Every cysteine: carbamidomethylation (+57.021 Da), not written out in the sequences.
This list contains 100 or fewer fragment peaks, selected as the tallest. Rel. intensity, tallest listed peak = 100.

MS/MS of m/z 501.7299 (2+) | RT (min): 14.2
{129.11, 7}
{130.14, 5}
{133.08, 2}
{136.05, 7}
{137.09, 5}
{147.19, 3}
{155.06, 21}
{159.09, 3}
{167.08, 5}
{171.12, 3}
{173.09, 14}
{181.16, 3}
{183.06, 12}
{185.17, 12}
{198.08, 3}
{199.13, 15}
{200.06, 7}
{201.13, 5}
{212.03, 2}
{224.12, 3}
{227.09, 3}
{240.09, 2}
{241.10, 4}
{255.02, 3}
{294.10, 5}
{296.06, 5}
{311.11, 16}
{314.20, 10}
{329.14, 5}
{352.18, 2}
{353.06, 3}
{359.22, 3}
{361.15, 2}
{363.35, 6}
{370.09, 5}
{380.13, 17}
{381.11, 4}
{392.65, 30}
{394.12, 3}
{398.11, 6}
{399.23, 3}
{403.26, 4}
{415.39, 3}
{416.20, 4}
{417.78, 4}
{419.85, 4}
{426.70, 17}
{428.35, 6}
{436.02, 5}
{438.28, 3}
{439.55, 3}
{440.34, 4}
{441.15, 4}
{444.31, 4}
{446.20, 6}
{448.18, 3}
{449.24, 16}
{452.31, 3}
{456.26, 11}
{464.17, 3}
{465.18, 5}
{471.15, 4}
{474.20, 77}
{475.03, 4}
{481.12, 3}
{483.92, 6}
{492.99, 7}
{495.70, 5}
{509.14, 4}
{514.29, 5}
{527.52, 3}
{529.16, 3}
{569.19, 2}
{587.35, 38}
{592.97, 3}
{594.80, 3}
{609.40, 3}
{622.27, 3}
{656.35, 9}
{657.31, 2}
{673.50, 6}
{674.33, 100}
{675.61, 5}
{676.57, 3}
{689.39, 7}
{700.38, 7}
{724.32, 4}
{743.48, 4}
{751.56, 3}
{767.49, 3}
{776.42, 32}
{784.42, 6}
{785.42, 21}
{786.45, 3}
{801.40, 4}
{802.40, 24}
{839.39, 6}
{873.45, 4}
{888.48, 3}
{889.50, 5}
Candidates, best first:
1) EAQSICER[Label:13C(6)15N(4)]: 99%
Modifications: a heavy SILAC label on R8
Molecular formula: C32[13C]6H65N9[15N]4O16S
Mass error: -2.3 ppm
Intensity explained: 46%
Bonds covered: 7 of 7
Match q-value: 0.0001
Annotated peaks: y1 +R[Label:13C(6)15N(4)] 185.17; y2 +E 314.20; y3 +C 474.20; y4 +I 587.35; y5 +S 674.33; y6 +Q 802.40; y7 +A 873.45; b3 +EAQ 329.14; b4 +S 416.20; b6 +IC 689.39; y3-H2O 456.26; y5-H2O 656.35; y6-H2O 784.42; y6-NH3 785.42; b2-H2O 183.06; b3-H2O 311.11; a2 173.09; y3 M+1 475.03; y6-NH3 M+1 786.45

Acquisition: The sample was taken from Homo sapiens. Experimental condition: strain: HEK293 Flp-In T-REx; material: whole cell lysate; medium: SILAC DMEM high glucose with 10% dialyzed FBS; time: 72 h after siRNA transfection; silac mix: TRABD siRNA versus non-targeting siRNA. For digestion, trypsin was used. Note that the data were acquired on Orbitrap Ascend with HCD fragmentation. Fragment m/z values are accurate only to about 0.5.